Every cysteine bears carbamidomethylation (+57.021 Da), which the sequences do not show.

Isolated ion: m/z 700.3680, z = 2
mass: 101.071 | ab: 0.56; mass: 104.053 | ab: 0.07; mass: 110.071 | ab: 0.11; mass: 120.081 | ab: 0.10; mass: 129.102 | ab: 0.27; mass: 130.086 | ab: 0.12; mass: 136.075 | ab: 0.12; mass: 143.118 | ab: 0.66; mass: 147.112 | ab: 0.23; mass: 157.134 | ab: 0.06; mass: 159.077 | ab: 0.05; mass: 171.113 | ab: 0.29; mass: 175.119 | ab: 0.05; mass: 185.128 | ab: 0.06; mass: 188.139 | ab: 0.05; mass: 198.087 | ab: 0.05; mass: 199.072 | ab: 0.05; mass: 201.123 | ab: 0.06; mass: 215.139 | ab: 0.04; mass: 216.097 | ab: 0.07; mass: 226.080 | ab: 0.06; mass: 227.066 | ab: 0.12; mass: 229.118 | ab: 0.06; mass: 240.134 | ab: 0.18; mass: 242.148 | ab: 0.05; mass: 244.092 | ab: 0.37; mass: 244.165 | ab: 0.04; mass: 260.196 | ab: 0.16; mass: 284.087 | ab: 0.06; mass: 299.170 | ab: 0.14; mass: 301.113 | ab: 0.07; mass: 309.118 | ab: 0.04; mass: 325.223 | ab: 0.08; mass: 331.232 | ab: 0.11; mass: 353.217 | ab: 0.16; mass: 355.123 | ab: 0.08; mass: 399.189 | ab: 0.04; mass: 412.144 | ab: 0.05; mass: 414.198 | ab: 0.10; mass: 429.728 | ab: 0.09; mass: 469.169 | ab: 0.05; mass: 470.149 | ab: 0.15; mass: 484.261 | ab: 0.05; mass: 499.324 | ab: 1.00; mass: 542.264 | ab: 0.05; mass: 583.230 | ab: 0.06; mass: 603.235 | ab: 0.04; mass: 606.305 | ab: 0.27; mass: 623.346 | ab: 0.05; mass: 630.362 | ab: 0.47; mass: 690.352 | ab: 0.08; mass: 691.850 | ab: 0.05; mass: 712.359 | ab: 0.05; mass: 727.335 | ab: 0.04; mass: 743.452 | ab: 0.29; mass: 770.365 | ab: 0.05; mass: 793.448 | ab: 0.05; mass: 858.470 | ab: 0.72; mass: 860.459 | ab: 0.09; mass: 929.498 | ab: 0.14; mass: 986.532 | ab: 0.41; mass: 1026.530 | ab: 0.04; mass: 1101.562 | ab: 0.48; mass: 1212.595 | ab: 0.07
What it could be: {"GLQDGADIMPAAIK": "99%"}
PTMs: none | Formula: C60H102N16O20S | Calculated mass: 1398.7177 Da | Share of listed intensity explained: 80% | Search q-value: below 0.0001 | Protein's organism: Bacillus atrophaeus
Peak identities:
| m/z | ion |
|---|---|
| 499.324 | y5+ |
| 858.470 | y8+ |
| 143.118 | a2+ |
| 101.071 | immonium Q |
| 1101.562 | y11+ |
| 630.362 | y6+ |
| 986.532 | y10+ |
| 244.092 | int(QD) |
| 171.113 | b2+ |
| 743.452 | y7+ |
| 129.102 | y1-H2O+ |
| 606.305 | y12-H2O++ |
| 147.112 | y1+ |
| 240.134 | int(PAA) |
| 353.217 | int(PAAI) |
| 260.196 | y2+ |
| 299.170 | b3+ |
| 929.498 | y9+ |
| 130.086 | y1-NH3+ |
| 331.232 | y3+ |
| 414.198 | b4+ |
| 216.097 | int(QD-CO) |
| 104.053 | immonium M |
| 301.113 | int(QDG) |
| 1212.595 | y12-NH3+ |
| 185.128 | int(AI) |
| 229.118 | int(DI) |
| 157.134 | int(AI-CO) |
| 201.123 | int(DI-CO) |
| 242.148 | int(LQ) |
| 770.365 | b8+ |
| 542.264 | b6+ |
| 691.850 | parent-NH3++ |

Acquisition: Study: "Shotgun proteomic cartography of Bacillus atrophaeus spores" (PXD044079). The sample is from Bacillus atrophaeus ATCC 9372. Proteins were cut into peptides with trypsin. What were the spectra measured on? Q Exactive HF.